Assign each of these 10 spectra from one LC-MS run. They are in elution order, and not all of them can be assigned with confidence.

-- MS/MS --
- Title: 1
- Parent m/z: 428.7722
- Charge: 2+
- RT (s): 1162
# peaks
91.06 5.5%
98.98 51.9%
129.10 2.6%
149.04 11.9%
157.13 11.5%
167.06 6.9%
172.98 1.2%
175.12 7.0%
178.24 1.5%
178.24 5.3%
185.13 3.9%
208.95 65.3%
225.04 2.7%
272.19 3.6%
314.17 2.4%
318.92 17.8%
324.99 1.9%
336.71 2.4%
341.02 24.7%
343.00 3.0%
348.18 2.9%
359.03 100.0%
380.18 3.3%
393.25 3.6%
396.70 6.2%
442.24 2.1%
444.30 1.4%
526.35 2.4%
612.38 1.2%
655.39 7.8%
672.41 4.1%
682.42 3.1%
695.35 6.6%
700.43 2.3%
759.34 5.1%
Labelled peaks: a2 = 157.13; y1 = 175.12; b2 = 185.13; y4 2+ = 272.19; b3 = 314.17; y5 2+ = 336.71; y6 2+ = 393.25; y3 = 444.30; y4-NH3 = 526.35; y5-NH3 = 655.39; y5 = 672.41; b6 = 682.42
Sequence: AIEVLRR (prob. 0.85)

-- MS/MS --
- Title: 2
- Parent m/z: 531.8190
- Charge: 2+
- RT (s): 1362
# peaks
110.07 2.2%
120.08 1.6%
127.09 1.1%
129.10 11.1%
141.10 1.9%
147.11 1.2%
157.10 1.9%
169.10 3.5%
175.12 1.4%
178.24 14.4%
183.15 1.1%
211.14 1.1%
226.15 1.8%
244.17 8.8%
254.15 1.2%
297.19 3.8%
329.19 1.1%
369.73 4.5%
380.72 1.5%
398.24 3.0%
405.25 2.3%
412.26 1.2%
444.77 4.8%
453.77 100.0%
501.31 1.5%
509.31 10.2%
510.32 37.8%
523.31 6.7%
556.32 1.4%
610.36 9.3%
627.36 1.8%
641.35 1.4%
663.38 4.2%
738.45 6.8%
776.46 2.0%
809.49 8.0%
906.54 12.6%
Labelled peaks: a1 = 129.10; internal-PA-CO = 141.10; y1 = 147.11; b1 = 157.10; internal-PA = 169.10; a2 = 226.15; y2 = 244.17; b2 = 254.15; a3 = 297.19; y7 2+ = 369.73; internal-PAKT = 398.24; y8 2+ = 405.25; y4 = 412.26; y9-H2O 2+ = 444.77; y9 2+ = 453.77; y5 = 509.31; precursor-NH3 2+ = 523.31; y6 = 610.36; y7 = 738.45; y8 = 809.49; y9 = 906.54
Sequence: [Carbamyl]-IPAKTPPAPK (prob. 0.90)

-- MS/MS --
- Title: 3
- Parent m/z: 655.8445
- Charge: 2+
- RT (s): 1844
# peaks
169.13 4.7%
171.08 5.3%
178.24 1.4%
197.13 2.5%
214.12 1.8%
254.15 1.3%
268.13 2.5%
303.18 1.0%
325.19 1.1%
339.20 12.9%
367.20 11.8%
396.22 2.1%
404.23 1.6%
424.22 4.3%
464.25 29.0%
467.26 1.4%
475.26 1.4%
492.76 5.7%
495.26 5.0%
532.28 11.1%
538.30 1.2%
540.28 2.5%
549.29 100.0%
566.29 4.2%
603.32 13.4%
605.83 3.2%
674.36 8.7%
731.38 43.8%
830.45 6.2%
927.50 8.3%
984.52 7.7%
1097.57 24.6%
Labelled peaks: b2-NH3 = 268.13; a5 = 538.30; b5 = 566.29; y5 = 603.32; y6 = 674.36
Sequence: [Carbamyl]-QLPPSAATVNNR (prob. 0.40)

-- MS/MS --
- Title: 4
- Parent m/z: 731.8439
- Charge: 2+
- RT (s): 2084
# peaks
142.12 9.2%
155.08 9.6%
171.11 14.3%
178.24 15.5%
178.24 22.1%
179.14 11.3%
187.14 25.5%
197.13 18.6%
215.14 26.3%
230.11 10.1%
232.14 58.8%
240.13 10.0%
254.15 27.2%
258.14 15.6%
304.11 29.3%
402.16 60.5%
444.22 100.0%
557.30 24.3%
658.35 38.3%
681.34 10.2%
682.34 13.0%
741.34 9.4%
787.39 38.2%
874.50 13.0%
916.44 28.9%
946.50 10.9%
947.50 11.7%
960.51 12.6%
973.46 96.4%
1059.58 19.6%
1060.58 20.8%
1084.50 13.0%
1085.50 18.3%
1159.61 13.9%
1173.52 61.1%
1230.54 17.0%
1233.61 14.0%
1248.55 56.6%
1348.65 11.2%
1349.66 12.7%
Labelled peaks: a2 = 187.14; b2-H2O = 197.13; b2 = 215.14; y2 = 232.14; b3-H2O = 254.15; y4 = 444.22; y5 = 557.30; y6 = 658.35; y7 = 787.39; y8 = 916.44; y9 = 973.46; y10-H2O = 1173.52; y11-H2O = 1230.54; y11 = 1248.55
Sequence: ITGW[Dioxidation]GEETLPDGR (prob. 0.90)

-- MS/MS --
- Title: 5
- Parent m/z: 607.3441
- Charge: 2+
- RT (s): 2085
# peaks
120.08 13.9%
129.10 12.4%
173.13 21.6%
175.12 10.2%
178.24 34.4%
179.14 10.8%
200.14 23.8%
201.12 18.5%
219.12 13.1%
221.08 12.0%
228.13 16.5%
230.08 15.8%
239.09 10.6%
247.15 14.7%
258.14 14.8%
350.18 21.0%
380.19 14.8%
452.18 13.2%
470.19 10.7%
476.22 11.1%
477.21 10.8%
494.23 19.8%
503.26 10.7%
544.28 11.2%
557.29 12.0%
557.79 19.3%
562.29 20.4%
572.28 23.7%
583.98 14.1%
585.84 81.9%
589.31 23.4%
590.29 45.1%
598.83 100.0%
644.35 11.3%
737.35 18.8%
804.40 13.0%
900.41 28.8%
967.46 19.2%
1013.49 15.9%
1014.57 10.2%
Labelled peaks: imm F = 120.08; y1 = 175.12; precursor-NH3 2+ = 598.83; y5 = 644.35; y9 = 1014.57
Sequence: [Carbamyl]-RLGTVPQFPR (prob. 0.35)

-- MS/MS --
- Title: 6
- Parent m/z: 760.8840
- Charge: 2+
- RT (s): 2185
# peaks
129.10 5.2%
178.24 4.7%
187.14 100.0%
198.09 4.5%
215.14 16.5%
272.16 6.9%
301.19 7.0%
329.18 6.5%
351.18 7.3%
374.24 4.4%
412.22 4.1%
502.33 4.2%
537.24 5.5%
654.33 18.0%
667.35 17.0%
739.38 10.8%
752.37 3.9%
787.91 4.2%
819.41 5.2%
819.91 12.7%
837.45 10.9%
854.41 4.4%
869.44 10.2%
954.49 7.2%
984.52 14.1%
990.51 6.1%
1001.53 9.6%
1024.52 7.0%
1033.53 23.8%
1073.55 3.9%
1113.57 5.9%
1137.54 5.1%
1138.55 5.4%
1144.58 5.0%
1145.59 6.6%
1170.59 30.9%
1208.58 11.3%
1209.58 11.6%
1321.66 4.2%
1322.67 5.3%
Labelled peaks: y1-H2O = 129.10; b2-H2O = 198.09; a3 = 301.19; b3 = 329.18; y3 = 374.24; y4 = 502.33; precursor-NH3 2+ = 752.37; y8 = 990.51
Sequence: NTLAMTEEEKNIK (prob. 0.80)

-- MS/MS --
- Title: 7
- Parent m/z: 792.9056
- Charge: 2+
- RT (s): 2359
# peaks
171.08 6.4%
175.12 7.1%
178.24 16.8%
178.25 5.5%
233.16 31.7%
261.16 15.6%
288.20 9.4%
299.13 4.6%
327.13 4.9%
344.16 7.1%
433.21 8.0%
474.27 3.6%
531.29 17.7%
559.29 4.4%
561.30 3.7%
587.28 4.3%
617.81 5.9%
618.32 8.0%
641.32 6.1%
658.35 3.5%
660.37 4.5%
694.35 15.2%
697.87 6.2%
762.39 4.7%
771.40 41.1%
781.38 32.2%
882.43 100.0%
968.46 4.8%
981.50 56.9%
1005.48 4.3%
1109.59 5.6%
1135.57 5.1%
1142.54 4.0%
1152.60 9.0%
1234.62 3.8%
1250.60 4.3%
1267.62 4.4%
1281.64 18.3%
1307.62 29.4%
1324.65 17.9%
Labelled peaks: y1 = 175.12; a2 = 233.16; b2 = 261.16; y2 = 288.20; internal-GDK[Carbamyl] = 344.16; b4 = 433.21; y4 = 474.27; y5 = 531.29; b5-NH3 = 587.28; y6 = 694.35; y7 = 781.38; y8 = 882.43; y9 = 981.50; y10-NH3 = 1135.57; y10 = 1152.60; y11-NH3 = 1250.60; y11 = 1267.62; y12-NH3 = 1307.62; y12 = 1324.65
Sequence: FLGDK[Carbamyl]VTSYGGELR (prob. 0.90)

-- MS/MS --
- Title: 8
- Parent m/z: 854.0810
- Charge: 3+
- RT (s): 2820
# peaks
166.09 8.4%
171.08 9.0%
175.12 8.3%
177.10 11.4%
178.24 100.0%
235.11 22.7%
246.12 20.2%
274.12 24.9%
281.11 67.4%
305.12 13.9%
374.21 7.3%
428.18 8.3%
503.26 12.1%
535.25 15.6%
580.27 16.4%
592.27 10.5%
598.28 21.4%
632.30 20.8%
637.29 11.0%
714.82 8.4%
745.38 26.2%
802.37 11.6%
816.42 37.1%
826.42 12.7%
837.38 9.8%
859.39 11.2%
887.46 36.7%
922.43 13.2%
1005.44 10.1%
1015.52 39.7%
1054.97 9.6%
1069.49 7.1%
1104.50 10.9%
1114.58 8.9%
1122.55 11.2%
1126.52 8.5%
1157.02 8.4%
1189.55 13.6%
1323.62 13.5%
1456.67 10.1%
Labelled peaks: y1 = 175.12; a2 = 246.12; b2 = 274.12; y3 = 374.21; y4 = 503.26; y5 = 632.30; b12-H2O 2+ = 714.82; y6 = 745.38; y7 = 816.42; y8 = 887.46; y9 = 1015.52; y10 = 1114.58
Sequence: SWAEDEK[Carbamyl]QKAETVQAALEEAQR (prob. 0.20) or SWAEDEKQK[Carbamyl]AETVQAALEEAQR (prob. 0.15) or [Carbamyl]-SWAEDEKQKAETVQAALEEAQR (prob. 0.05)
Positional isomers that this scan does not fully resolve.

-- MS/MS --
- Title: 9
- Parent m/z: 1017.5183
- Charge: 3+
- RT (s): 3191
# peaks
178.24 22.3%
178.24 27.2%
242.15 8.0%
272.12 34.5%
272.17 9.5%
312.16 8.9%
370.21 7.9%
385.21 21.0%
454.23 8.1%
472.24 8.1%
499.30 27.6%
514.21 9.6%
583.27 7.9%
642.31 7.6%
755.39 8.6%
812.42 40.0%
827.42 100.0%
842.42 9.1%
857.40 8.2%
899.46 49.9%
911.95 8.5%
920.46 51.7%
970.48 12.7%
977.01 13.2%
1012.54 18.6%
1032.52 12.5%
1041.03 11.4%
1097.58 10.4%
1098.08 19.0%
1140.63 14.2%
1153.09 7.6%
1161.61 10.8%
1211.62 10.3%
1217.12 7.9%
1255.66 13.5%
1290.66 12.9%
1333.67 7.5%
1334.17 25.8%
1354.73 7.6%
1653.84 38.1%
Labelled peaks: internal-QL = 242.15; b2 = 272.12; y2 = 272.17; internal-QQL = 370.21; b3 = 385.21; b4-H2O = 454.23; b4 = 472.24; y4 = 499.30; internal-PSDVD = 514.21; b5-H2O = 583.27; internal-PSDVDK = 642.31; y7 = 812.42; y15 2+ = 827.42; b7 = 857.40; y8 = 899.46; y16-NH3 2+ = 911.95; y16 2+ = 920.46; b8 = 970.48; y17 2+ = 977.01; y9 = 1012.54; y18-NH3 2+ = 1032.52; y18 2+ = 1041.03; y19 2+ = 1097.58; y19 2+ M+1 = 1098.08; y10 = 1140.63; y20-NH3 2+ = 1153.09; y20 2+ = 1161.61; b10 = 1211.62; y21-NH3 2+ = 1217.12; y11 = 1255.66; y12 = 1354.73; y15 = 1653.84
Sequence: [Carbamyl]-VELSEQQLQLWPSDVDKLSPTDNLPR (prob. 0.90)

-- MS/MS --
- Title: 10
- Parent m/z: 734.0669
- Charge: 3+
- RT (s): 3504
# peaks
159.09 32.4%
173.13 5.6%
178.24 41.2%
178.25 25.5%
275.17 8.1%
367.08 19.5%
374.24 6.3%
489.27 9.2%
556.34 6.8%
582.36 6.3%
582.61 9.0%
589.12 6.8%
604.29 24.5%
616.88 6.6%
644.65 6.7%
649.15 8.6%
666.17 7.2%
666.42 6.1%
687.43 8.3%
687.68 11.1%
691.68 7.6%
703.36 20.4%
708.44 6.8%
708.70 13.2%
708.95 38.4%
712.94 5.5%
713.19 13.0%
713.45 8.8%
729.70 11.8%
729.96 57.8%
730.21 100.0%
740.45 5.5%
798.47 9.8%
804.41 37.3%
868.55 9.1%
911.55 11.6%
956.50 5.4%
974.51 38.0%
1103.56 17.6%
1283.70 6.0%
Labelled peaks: imm W = 159.09; y2 = 275.17; y3 = 374.24; y4 = 489.27; b5 = 556.34; y5 = 604.29; y6 = 703.36; b7 = 798.47; y7 = 804.41; b8 = 911.55; y9-H2O = 956.50; y9 = 974.51; y10 = 1103.56; b11 = 1283.70
Sequence: [Carbamyl]-KGLTLIELWEGLTVDDVQK (prob. 0.60) or K[Carbamyl]GLTLIELWEGLTVDDVQK (prob. 0.05)
Positional isomers that this scan does not fully resolve.

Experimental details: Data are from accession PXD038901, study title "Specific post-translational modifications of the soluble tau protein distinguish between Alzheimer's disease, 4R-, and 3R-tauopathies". Sample from Homo sapiens. Sample conditions: material: post mortem brain cortex. Proteins were subjected to digestion with trypsin. The spectra come from Orbitrap Fusion Lumos, and fragmentation was by HCD.